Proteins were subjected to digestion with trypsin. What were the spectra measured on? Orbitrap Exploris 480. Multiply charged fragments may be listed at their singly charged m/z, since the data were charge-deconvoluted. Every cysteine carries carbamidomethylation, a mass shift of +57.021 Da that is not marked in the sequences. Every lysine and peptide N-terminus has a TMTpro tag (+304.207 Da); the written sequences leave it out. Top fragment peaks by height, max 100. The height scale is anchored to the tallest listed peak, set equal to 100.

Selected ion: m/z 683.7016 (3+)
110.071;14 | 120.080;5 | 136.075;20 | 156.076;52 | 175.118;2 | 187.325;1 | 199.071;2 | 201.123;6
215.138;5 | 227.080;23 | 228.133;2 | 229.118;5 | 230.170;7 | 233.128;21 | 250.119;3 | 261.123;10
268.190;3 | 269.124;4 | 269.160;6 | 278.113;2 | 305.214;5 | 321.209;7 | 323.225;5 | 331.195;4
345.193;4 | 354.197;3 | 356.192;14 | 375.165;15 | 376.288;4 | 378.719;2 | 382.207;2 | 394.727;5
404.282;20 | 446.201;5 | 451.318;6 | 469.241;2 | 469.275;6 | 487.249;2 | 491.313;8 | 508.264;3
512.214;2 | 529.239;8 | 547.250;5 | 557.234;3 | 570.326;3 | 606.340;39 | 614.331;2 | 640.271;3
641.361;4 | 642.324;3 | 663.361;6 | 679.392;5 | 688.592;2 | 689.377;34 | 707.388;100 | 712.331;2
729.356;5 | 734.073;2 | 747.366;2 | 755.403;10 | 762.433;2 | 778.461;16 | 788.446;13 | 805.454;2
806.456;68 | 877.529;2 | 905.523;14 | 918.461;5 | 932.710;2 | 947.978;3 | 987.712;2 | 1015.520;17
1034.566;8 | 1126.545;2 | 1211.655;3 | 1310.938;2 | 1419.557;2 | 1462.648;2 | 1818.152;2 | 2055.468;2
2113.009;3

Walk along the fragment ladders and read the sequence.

The neutral mass is 2048.083 Da for the 3+ precursor at m/z 683.7016.

y series, reading in from the C-terminus, initial value water plus a proton (19.018):
y1 156.076: +137.058 = H
y2 269.160: +113.084 = L/I
y3 356.192: +87.032 = S
y4 469.275: +113.083 = L/I
y5 570.326: +101.051 = T
y6 641.361: +71.035 = A
y7 755.403: +114.042 = N
y8 918.461: +163.058 = Y
y9 1015.520: +97.059 = P
Beyond the last y ion, up to the whole peptide (MH+): 1033.57 = an unresolved gap

Take a proton (1.007) as the start and read the b series from the N-terminus:
b1 404.282: +403.275 = V with the terminal +304.21
b2 491.313: +87.031 = S
b3 606.340: +115.027 = D
b4 707.388: +101.048 = T
b5 806.456: +99.068 = V
b6 905.523: +99.067 = V
b7 1034.566: +129.043 = E

The matched peptide reads VSDTVVEPYNATLSIH and has a calculated mass of 2048.075 Da. The steps do not tell L from I, so the letters chosen there are not shown by the ladders.

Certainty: near certain
Interpreted peaks: H immonium = 110.071, Y immonium = 136.075, y1 = 156.076, TV internal = 201.123, TL internal = 215.138, VE internal = 229.118, PY-CO internal = 233.128, YN-CO internal = 250.119, PY internal = 261.123, y2 = 269.160, YN internal = 278.113, tag ion = 305.214, y3 = 356.192, PYN internal = 375.165, a1 = 376.288, b1 = 404.282, PYNA internal = 446.201, y4 = 469.275, b2 = 491.313, y9 2+ = 508.264, PYNAT internal = 547.250, y5 = 570.326, b3 = 606.340, y6 = 641.361, a4 = 679.392, b4-H2O = 689.377, b4 = 707.388, y7 = 755.403, a5 = 778.461, b5-H2O = 788.446, b5 = 806.456, a6 = 877.529, b6 = 905.523, y8 = 918.461, y9 = 1015.520, b7 = 1034.566, y10-H2O = 1126.545